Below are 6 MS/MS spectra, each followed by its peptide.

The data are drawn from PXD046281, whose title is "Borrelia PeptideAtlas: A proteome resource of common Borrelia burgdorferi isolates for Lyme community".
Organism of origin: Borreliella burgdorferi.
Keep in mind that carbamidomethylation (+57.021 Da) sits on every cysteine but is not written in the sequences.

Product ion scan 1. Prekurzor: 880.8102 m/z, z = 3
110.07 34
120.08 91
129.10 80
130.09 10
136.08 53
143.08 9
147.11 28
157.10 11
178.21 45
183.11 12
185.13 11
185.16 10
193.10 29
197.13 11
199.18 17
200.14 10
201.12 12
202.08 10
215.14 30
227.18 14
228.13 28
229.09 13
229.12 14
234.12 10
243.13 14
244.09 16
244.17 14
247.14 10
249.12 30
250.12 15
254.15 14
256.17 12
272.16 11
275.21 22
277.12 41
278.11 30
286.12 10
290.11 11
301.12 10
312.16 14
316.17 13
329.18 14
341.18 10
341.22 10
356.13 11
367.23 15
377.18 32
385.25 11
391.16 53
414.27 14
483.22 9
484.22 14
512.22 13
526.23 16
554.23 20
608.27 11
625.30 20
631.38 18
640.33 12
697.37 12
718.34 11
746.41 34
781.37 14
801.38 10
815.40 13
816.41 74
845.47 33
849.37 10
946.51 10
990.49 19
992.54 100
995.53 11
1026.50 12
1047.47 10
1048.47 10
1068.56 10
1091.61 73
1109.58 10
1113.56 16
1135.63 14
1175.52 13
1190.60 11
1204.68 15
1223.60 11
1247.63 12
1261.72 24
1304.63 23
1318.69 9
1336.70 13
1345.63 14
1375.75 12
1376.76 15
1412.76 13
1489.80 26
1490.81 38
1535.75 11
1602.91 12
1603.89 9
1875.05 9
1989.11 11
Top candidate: FENYVILGTINNGLVFVDENIKK isolated at M+1 - 90%
Neutral mass: 2639.409 Da (M+1 peak)
Fragment ions: 120.08 immonium F | 129.10 y1-H2O | 130.09 y1-NH3 | 136.08 immonium Y | 147.11 y1 | 249.12 a2 | 254.15 int(LGT-H2O) | 272.16 int(LGT) | 275.21 y2 | 277.12 b2 | 286.12 int(NNG) | 329.18 int(TIN) | 377.18 int(NYV) | 385.25 int(ILGT) | 391.16 b3 | 526.23 a4 | 554.23 b4 | 631.38 y5 | 746.41 y6 | 845.47 y7 | 992.54 y8 | 1091.61 y9 | 1204.68 y10 | 1247.63 b11-NH3 | 1261.72 y11 | 1375.75 y12 | 1376.76 y12 isotope | 1489.80 y13 | 1490.81 y13 isotope

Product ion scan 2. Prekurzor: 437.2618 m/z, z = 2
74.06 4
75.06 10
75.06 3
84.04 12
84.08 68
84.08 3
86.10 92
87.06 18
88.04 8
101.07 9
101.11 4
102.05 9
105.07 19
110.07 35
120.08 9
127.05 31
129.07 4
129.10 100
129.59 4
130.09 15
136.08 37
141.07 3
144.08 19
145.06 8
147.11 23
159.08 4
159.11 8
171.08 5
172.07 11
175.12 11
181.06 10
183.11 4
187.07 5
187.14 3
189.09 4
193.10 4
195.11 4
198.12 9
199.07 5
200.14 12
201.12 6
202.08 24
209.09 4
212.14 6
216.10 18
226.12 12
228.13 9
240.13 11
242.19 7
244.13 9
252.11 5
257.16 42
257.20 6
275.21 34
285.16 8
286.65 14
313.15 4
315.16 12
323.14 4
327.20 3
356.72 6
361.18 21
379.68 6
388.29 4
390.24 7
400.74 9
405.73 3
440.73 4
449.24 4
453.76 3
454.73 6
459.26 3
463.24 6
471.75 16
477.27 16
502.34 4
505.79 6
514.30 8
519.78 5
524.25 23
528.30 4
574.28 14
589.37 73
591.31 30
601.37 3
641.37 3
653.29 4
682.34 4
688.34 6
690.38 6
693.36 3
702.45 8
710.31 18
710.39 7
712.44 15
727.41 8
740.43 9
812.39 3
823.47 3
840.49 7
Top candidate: KN[+0.9840]QNIKK - 95% / KNQ[+0.9840]NIKK - 5%
Neutral mass: 872.509 Da
Fragment ions (first sequence): 84.04 immonium Q-NH3 | 84.08 immonium K-NH3 | 86.10 immonium L/I | 87.06 immonium N | 101.07 immonium Q | 101.11 a1 | 129.10 y1-H2O | 130.09 y1-NH3 | 147.11 y1 | 226.12 b2-H2O | 244.13 b2 | 257.20 y2-H2O | 275.21 y2 | 388.29 y3 | 502.34 y4 | 710.39 b6-NH3 | 727.41 b6

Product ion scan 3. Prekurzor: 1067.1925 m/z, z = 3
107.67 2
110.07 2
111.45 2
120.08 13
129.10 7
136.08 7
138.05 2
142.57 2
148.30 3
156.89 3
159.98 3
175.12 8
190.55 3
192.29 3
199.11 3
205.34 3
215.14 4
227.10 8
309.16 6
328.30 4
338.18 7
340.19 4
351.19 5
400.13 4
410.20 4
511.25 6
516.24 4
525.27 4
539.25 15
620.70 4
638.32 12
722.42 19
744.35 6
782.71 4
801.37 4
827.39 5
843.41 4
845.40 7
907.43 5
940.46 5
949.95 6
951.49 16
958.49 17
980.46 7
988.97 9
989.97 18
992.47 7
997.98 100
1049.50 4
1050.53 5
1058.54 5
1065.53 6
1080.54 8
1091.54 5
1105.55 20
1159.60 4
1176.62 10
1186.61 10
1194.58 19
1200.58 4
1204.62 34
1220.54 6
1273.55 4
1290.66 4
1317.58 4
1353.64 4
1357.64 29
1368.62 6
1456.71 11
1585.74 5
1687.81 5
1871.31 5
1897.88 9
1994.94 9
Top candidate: SGAN[+0.9840]GKDLTLFVPPNTEVYNENDGTLLYR isolated at M+1 - 99%
Neutral mass: 3198.556 Da (M+1 peak)
Fragment ions: 120.08 immonium F | 136.08 immonium Y | 175.12 y1 | 215.14 int(LT) | 309.16 int(PPN) | 338.18 y2 | 410.20 int(PPNT) | 516.24 b6 | 539.25 int(PPNTE) | 638.32 int(PPNTEV) | 722.42 y6 | 744.35 b8 | 827.39 b9-H2O | 845.40 b9 | 951.49 y8 | 958.49 b10 | 988.97 y17-H2O++ | 997.98 y17++ | 1080.54 y9 | 1105.55 b11 | 1176.62 a12 | 1186.61 b12-H2O | 1194.58 y10 | 1204.62 b12 | 1357.64 y11 | 1456.71 y12 | 1585.74 y13 | 1897.88 y16 | 1994.94 y17

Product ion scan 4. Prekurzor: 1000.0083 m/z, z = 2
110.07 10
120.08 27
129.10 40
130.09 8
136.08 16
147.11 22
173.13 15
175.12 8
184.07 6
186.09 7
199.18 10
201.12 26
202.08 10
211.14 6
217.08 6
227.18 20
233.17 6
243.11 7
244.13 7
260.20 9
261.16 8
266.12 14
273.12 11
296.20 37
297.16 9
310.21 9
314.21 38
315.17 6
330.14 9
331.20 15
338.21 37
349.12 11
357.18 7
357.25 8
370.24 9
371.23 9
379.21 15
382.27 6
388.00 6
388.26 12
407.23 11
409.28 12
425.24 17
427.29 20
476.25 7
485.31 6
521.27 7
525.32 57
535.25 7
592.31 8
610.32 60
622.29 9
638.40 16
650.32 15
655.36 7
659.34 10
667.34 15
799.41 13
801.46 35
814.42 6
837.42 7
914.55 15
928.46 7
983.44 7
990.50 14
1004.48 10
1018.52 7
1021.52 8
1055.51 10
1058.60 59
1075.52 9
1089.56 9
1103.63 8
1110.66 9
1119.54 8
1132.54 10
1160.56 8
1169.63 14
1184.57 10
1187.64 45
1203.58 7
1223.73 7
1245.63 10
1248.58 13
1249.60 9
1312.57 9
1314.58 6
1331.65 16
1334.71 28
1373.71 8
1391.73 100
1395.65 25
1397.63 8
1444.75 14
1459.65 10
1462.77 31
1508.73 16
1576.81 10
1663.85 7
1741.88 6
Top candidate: ISILLFEEAM[+15.9949]LTSGM[+15.9949]PSK - 99%
Neutral mass: 1998.002 Da
Fragment ions: 120.08 immonium F | 129.10 y1-H2O | 130.09 y1-NH3 | 147.11 y1 | 173.13 a2 | 201.12 b2 | 296.20 b3-H2O | 314.21 b3 | 331.20 y3 | 409.28 b4-H2O | 427.29 b4 | 535.25 y5 | 622.29 y6 | 659.34 y7-CH4SO | 983.44 y9 | 990.50 y10-CH4SO | 1119.54 y11-CH4SO | 1248.58 y12-CH4SO | 1249.60 y12-CH4SO isotope | 1312.57 y12 | 1395.65 y13-CH4SO | 1459.65 y13 | 1508.73 y14-CH4SO

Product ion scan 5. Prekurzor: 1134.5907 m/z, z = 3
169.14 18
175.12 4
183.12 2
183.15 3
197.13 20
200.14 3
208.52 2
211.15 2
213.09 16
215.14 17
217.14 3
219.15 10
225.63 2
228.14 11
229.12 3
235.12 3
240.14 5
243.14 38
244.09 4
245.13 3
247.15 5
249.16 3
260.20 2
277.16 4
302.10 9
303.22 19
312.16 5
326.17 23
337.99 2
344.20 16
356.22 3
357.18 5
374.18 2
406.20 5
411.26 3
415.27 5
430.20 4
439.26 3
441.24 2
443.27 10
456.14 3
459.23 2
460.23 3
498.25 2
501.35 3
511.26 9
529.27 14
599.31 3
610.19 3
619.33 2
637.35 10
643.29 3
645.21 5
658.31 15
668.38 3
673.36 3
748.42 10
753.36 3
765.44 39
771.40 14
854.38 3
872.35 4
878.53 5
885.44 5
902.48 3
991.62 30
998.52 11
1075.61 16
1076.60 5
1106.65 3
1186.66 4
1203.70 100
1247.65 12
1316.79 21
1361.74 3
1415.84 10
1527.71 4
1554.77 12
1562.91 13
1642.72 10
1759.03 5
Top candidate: N[+0.9840]GEKVEINIGDNENDPVFVIPDILPHLDRK isolated at M+1 - 85%
Neutral mass: 3400.750 Da (M+1 peak)
Fragment ions: 169.14 int(PV-CO) | 183.15 int(IP-CO) | 197.13 int(PV) | 200.14 int(IN-CO) | 211.15 int(IP) | 213.09 int(DP) | 215.14 int(EI-CO) | 219.15 int(VF-CO) | 228.14 int(IN) | 229.12 int(VE) | 235.12 int(PH) | 243.14 int(EI) | 244.09 int(NE) | 247.15 int(VF) | 302.10 b3 | 303.22 y2 | 312.16 int(DPV) | 326.17 int(IPD) | 344.20 int(PVF) | 357.18 int(EIN) | 430.20 b4 | 439.26 int(IPDI) | 443.27 int(PVFV) | 459.23 int(DPVF) | 511.26 b5-H2O | 529.27 b5 | 619.33 int(PHLDR) | 658.31 b6 | 668.38 y5 | 748.42 y6-NH3 | 765.44 y6 | 771.40 b7 | 878.53 y7 | 885.44 b8 | 991.62 y8 | 998.52 b9 | 1106.65 y9 | 1186.66 y10-NH3 | 1203.70 y10 | 1316.79 y11 | 1415.84 y12 | 1527.71 b14 | 1562.91 y13 | 1642.72 b15 | 1759.03 y15

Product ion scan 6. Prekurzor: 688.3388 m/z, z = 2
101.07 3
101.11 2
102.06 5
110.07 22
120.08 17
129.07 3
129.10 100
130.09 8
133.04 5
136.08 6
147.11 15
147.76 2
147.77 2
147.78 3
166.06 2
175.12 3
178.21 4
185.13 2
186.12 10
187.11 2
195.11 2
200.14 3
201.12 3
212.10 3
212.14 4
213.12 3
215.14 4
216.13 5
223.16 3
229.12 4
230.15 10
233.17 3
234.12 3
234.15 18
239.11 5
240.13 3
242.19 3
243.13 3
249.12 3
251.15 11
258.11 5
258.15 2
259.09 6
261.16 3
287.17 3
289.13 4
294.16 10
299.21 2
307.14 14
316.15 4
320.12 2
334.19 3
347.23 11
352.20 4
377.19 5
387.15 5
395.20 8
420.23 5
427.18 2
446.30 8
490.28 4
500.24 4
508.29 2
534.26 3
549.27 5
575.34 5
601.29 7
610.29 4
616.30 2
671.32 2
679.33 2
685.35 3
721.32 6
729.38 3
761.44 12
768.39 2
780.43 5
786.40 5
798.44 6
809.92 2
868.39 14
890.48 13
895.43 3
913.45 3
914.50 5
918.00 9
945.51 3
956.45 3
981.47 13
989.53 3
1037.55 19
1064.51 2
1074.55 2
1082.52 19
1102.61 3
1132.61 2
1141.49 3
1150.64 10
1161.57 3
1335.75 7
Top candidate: [+42.0106]-LHTLFGDELCK isolated at M+1 - 99%
Neutral mass: 1374.663 Da (M+1 peak)
Fragment ions: 101.11 immonium K | 102.06 immonium E | 110.07 immonium H | 120.08 immonium F | 129.10 y1-H2O | 130.09 y1-NH3 | 133.04 immonium C(cam) | 147.11 y1 | 289.13 y2-H2O | 307.14 y2 | 320.12 int(FGD) | 334.19 int(HTL-H2O) | 352.20 int(HTL) | 420.23 y3 | 549.27 y4 | 601.29 y10-H2O++ | 610.29 y10++ | 679.33 parent-NH3++ | 721.32 y6 | 868.39 y7 | 981.47 y8 | 1064.51 y9-H2O | 1082.52 y9